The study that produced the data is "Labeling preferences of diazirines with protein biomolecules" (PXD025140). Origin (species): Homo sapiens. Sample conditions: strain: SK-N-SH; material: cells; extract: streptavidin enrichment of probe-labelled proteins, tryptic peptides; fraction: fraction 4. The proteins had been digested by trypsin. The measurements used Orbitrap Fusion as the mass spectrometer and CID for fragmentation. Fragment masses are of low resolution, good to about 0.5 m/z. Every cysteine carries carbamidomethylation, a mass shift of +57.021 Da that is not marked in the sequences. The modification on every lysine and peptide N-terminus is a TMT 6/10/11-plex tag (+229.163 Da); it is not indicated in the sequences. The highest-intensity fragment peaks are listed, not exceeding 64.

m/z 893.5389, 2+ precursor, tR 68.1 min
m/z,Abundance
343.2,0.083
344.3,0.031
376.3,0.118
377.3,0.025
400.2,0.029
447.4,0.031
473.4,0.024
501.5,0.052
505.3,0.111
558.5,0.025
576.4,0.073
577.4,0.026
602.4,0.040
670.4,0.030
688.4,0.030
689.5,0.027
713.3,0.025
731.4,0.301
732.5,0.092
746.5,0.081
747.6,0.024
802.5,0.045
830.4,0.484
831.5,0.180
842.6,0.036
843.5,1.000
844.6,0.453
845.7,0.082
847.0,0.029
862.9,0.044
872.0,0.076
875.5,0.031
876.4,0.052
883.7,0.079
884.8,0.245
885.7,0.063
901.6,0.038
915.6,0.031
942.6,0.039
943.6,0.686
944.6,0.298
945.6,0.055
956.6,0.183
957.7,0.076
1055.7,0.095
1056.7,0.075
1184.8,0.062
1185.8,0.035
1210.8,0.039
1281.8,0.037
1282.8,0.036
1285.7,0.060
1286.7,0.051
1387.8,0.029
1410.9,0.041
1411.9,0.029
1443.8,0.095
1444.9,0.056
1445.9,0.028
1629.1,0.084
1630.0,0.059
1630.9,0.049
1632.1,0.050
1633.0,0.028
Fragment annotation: 376.3 (y_1 +K); 731.4 (y_4 +NLQ); 844.6 (y_5 +I); 943.6 (y_6 +V); 843.5 (b_5); 942.6 (b_6 +V); 1055.7 (b_7 +I); 884.8 (precursor-18^2); 377.3 (y_1 M+1); 732.5 (y_4 M+1); 845.7 (y_5 M+1); 944.6 (y_6 M+1); 1056.7 (b_7 M+1)
Best match: ELELEVINLQK (confidence 90%); alternatively LEELEVINLQK (confidence 5%)
Two adjacent residues could be the other way round.
Elemental formula: C75[13C]8H142N16[15N]2O24; Matched intensity: 53%; Bond coverage: 4 of 10; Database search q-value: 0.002; Protein match: Chromosome-associated kinesin KIF4A (KIF4A, O95239); Protein positions: 563-573; Order taken from the database: E1-E5, N8-Q10